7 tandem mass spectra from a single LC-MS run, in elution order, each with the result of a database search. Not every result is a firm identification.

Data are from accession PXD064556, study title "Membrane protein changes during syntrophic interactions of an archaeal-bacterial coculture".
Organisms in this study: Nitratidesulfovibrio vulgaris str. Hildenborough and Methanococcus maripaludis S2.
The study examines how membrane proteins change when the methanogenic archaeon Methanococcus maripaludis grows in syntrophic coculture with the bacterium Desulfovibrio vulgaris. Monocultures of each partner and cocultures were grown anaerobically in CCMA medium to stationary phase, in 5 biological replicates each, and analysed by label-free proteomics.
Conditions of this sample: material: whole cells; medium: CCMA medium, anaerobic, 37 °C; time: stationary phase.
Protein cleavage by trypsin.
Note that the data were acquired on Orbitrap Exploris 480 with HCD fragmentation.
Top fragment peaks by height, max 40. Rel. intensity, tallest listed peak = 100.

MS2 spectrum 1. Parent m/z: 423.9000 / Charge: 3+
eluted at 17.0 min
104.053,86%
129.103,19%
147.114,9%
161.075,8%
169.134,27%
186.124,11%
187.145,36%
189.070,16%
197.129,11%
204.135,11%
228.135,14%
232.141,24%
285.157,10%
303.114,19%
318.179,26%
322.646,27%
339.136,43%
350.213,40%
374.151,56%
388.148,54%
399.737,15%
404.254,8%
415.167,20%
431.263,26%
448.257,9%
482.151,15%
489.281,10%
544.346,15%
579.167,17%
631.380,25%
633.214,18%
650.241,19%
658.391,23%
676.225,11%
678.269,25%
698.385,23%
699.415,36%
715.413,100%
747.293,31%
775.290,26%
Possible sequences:
1. EDLNVPLKEGR	0.90
Monoisotopic mass: 1268.6725 Da
Precursor error: +4.5 ppm
Fragment annotation: 232.141 y2+, 350.213 y6++, 448.257 y8-NH3++, 489.281 y4+, 699.415 y6+

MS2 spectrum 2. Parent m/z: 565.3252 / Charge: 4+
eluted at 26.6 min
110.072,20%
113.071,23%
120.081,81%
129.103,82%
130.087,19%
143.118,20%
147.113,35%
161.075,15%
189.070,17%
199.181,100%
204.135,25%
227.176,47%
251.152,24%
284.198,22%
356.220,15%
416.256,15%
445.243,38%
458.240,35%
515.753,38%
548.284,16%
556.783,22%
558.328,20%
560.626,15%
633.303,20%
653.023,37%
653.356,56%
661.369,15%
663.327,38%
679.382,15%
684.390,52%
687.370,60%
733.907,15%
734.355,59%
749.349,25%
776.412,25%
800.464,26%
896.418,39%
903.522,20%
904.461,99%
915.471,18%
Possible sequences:
1. IHVESILVDGKGVGDVGHSVLK	0.60
2. another sequence or form	0.40
Fragment annotation: 110.072 imm H, 129.103 y1-H2O+, 130.087 y1-NH3+, 147.113 y1+, 251.152 b2+, 548.284 b5-H2O+, 661.369 b6-H2O+, 679.382 b6+, 733.907 y15++

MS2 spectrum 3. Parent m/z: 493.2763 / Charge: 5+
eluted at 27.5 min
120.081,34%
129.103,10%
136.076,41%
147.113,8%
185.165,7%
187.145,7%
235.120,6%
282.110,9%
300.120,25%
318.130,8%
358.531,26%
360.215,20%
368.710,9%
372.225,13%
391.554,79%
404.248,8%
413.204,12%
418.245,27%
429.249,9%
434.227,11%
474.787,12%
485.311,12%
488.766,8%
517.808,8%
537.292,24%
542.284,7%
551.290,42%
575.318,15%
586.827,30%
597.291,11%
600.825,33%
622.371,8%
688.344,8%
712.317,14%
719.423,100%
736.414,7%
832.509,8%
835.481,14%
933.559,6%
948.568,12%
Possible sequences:
1. PGTRFEKDGLVIDTTIPHLGPAK	0.99
Monoisotopic mass: 2461.3329 Da
Precursor error: +5.0 ppm
Fragment annotation: 120.081 imm F, 129.103 y1-H2O+, 147.113 y1+, 235.120 int PH, 300.120 int DTT-H2O, 318.130 int DTT, 360.215 y7++, 372.225 y4+, 485.311 y5+, 517.808 y10++, 542.284 b10-H2O++, 551.290 b10++, 575.318 y11++, 600.825 b11++, 622.371 y6+, 688.344 b6+, 719.423 y7+, 736.414 y20+++, 832.509 y8+, 933.559 y9+

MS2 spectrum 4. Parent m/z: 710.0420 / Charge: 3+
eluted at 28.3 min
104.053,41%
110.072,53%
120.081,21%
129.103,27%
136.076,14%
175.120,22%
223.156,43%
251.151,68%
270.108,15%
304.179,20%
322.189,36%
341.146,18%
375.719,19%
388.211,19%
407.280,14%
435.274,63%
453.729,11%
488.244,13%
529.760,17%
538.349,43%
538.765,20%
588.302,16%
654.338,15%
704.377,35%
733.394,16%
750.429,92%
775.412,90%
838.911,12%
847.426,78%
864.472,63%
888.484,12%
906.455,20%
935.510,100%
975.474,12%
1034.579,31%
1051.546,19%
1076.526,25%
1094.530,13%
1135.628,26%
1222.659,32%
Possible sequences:
1. HLAIPGDAMSTVANPDHILR	0.99
Monoisotopic mass: 2127.0895 Da
Precursor error: +6.9 ppm
Fragment annotation: 104.053 imm M, 110.072 imm H, 175.120 y1+, 223.156 a2+, 251.151 b2+, 270.108 int PGD, 304.179 b3-H2O+, 322.189 b3+, 341.146 int PGDA, 375.719 y6++, 388.211 b8++, 407.280 a4+, 435.274 b4+, 453.729 b9++, 488.244 b10-H2O++, 538.349 y4+, 538.765 b11-H2O++, 588.302 b12-H2O++, 704.377 b7+, 750.429 y6+, 775.412 b8+, 838.911 y16-NH3++, 847.426 y16++, 864.472 y7+, 906.455 b9+, 935.510 y8+, 975.474 b10-H2O+, 1034.579 y9+, 1076.526 b11-H2O+, 1094.530 b11+, 1135.628 y10+, 1222.659 y11+

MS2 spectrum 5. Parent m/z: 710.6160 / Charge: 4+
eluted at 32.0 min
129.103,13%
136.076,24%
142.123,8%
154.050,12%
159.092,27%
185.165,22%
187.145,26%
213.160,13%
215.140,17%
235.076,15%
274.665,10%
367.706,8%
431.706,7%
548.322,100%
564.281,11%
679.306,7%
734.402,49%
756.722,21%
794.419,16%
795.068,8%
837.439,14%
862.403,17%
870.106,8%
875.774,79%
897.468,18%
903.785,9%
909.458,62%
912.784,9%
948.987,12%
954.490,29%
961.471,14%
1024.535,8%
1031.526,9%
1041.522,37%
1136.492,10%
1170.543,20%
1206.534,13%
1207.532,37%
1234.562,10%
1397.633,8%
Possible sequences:
1. LTDEITALRTQYRTEAANLDASMQK	0.90
Monoisotopic mass: 2838.4182 Da
Precursor error: +5.9 ppm
Fragment annotation: 129.103 y1-H2O+, 136.076 imm Y, 187.145 a2+, 215.140 b2+, 564.281 y5+, 679.306 y6+, 756.722 y20+++, 794.419 y21+++, 837.439 y22+++, 875.774 y23+++, 909.458 y24+++, 1024.535 b18++
Further peaks fit a co-eluting peptide: SM[Oxidation]EEGKLAVESGYWPLYR (3+), giving 235.076 b2+, 548.322 y4+, 734.402 y5+, 862.403 b8+, 897.468 y6+, 954.490 y7+, 961.471 b9+, 1041.522 y8+, 1234.562 b12+, 1397.633 b13+

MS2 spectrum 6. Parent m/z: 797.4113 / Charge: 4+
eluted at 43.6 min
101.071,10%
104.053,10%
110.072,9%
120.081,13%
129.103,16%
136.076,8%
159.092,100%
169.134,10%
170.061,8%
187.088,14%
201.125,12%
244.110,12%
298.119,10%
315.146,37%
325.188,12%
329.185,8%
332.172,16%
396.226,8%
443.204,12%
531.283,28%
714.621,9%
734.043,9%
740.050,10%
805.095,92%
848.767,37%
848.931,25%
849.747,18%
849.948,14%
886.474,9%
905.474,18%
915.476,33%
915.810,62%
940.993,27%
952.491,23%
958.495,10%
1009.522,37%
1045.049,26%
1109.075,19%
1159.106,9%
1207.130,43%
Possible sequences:
1. AGWQSLMPVQAHALPYLFDGRDLMVQSR	0.90
Monoisotopic mass: 3185.5903 Da
Precursor error: +8.1 ppm
Fragment annotation: 101.071 a2+, 104.053 imm M, 110.072 imm H, 120.081 imm F, 136.076 imm Y, 159.092 imm W, 201.125 int SL, 244.110 int GW, 315.146 b3+, 325.188 int PVQ, 329.185 int QSL, 396.226 int PVQA, 443.204 b4+, 531.283 y9++, 805.095 y21+++, 848.767 y22+++, 848.931 y14++, 886.474 y23+++, 905.474 y15++, 915.476 y24+++, 915.810 y24+++ isotope, 940.993 y16++, 1009.522 y17++, 1045.049 y18++, 1109.075 y19++, 1207.130 y21++

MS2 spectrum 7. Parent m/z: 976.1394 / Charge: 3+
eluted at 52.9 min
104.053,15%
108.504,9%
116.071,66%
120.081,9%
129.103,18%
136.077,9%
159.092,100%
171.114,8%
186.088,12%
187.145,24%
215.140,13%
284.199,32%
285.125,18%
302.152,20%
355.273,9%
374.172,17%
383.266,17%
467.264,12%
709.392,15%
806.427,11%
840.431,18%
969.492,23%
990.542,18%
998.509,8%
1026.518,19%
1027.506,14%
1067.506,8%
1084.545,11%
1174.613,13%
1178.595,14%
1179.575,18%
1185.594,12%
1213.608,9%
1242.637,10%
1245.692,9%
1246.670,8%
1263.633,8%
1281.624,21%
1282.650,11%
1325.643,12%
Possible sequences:
1. TIYNKWYGPGTPFEMPLAGQIEMWP	0.90
Monoisotopic mass: 2925.3870 Da
Precursor error: +3.2 ppm
Fragment annotation: 104.053 imm M, 116.071 y1+, 120.081 imm F, 136.077 imm Y, 159.092 imm W, 186.088 int GQ, 187.145 a2+, 215.140 b2+, 302.152 y2+, 374.172 int PFE, 467.264 int PLAGQ, 806.427 b6+, 969.492 b7+, 998.509 b17++, 1026.518 b8+, 1027.506 y9-NH3+, 1263.633 b11-H2O+, 1281.624 b11+